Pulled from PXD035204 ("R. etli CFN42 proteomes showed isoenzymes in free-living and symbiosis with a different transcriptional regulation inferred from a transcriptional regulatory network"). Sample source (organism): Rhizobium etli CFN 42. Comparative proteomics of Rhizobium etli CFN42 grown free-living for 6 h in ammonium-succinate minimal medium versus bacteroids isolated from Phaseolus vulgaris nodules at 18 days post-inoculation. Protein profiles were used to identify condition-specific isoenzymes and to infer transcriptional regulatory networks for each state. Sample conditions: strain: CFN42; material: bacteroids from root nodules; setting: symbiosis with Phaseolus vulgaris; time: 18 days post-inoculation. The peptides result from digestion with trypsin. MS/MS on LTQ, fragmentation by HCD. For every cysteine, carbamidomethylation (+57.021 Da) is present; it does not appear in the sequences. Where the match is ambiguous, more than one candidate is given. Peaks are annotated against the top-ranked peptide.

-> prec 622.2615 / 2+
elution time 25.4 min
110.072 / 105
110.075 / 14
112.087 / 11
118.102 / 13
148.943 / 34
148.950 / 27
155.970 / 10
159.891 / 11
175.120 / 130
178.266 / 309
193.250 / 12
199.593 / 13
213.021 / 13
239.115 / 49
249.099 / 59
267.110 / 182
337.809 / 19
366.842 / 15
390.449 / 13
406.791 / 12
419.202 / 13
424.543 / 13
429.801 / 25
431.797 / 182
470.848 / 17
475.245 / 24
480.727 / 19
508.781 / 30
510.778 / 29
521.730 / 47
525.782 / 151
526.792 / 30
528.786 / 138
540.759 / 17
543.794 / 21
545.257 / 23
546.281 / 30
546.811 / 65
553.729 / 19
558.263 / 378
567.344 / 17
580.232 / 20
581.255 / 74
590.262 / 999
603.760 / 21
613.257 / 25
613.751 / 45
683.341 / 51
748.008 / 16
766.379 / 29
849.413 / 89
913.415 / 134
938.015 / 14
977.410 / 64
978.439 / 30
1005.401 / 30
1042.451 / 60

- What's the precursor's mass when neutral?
  Taking the proton mass 1.00728 off the m/z and then multiplying by 2 gives 1242.508 Da.

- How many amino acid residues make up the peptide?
  9 residues.

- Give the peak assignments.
  175.120 is y1 +R, 475.245 is y3 +YH, 546.281 is y4 +A, 683.341 is y5 +H, 977.410 is y7 +M(+15.99)M(+15.99), 553.729 is y8++ +E, 267.110 is b2 +HE, 766.379 is y6-CH4SO, 913.415 is y7-CH4SO, 1042.451 is y8-CH4SO, 521.730 is y8-CH4SO++, 249.099 is b2-H2O, 1005.401 is b8-CH4SO, 239.115 is a2, 590.262 is precursor-CH4SO++, 613.257 is precursor-H2O++, 613.751 is precursor-NH3++, 110.072 is H immonium, 112.087 is R-NH3 immonium

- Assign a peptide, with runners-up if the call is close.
  HEM(+15.99)M(+15.99)HAYHR - confident, 99%

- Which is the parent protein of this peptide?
  Proline iminopeptidase (pipch1, Q2KAB3), residues 176 to 184.

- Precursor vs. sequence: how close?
  That is an error of +5.0 ppm, since the calculated m/z is 622.2584.

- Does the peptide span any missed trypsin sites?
  No.

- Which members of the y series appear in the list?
  y1, y3, y4, y5, y7 and y8.